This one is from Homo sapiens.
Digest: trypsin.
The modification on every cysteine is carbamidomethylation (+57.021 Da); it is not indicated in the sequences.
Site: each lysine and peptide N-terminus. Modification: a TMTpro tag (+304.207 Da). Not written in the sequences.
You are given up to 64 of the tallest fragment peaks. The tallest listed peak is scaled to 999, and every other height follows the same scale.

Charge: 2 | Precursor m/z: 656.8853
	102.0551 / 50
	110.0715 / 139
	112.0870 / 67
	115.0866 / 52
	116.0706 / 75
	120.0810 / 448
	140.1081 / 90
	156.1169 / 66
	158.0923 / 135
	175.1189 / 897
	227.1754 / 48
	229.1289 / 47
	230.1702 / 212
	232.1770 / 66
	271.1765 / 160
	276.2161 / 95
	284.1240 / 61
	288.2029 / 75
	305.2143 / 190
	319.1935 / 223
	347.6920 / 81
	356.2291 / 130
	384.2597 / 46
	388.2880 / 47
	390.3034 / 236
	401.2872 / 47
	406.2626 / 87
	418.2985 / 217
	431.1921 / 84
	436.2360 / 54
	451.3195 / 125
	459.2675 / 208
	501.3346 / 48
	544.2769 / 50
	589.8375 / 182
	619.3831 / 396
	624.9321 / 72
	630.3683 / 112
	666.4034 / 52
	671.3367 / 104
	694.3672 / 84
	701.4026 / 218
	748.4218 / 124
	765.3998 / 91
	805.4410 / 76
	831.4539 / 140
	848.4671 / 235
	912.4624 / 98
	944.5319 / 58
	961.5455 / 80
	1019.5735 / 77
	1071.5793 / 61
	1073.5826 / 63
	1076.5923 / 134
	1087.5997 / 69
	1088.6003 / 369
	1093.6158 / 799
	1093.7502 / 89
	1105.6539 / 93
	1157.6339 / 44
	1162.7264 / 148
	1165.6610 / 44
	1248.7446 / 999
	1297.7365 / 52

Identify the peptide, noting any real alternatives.
LM(+15.99)EAFILR
Conf.: 99%

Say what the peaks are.
102.0551 is imm E | 112.0870 is imm R-NH3 | 120.0810 is imm F | 158.0923 is y1-NH3 | 175.1189 is y1 | 271.1765 is y2-NH3 | 288.2029 is y2 | 305.2143 is whole tag | 384.2597 is y3-NH3 | 390.3034 is a1 | 401.2872 is y3 | 418.2985 is b1 | 501.3346 is b2-CH4SO | 619.3831 is y5 | 694.3672 is b3 | 748.4218 is y6 | 765.3998 is b4 | 912.4624 is b5